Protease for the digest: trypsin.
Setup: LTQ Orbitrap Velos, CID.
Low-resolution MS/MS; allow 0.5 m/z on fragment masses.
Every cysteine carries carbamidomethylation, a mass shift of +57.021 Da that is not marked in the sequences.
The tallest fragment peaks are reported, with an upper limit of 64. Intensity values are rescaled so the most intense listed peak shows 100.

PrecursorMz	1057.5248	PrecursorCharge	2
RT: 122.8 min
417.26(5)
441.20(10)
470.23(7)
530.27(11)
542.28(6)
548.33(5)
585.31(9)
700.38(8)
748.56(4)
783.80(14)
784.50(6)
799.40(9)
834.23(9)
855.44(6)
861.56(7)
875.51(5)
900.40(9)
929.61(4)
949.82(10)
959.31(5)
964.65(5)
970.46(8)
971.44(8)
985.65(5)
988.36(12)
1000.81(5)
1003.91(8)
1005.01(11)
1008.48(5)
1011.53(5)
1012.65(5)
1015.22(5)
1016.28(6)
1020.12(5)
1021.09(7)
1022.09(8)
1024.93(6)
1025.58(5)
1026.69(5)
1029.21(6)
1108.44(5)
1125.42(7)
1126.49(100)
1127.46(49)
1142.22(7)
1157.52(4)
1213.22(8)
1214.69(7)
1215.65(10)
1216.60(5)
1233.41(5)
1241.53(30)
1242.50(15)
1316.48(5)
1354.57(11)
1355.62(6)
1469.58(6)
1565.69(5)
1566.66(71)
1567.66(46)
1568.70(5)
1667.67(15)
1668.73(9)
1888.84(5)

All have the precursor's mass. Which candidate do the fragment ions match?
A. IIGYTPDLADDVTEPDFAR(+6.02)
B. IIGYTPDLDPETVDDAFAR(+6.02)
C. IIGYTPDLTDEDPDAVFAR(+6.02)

Selected: B, IIGYTPDLDPETVDDAFAR(+6.02). Matching the b and y ions to the spectrum gives 10 for A, 18 for B and 10 for C.

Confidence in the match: 0.99
Fragment matches:
  470.23 y4
  530.27 b5-H2O
  548.33 b5
  585.31 y5
  700.38 y6
  783.80 y14++
  799.40 y7
  834.23 y15++
  855.44 b8-H2O
  900.40 y8
  970.46 b9-H2O
  988.36 b9
  1011.53 y9-H2O
  1108.44 y10-H2O
  1126.49 y10
  1127.46 y10 iso1
  1214.69 b11
  1241.53 y11
  1242.50 y11 iso1
  1354.57 y12
  1355.62 y12 iso1
  1469.58 y13
  1566.66 y14
  1567.66 y14 iso1
  1667.67 y15
  1668.73 y15 iso1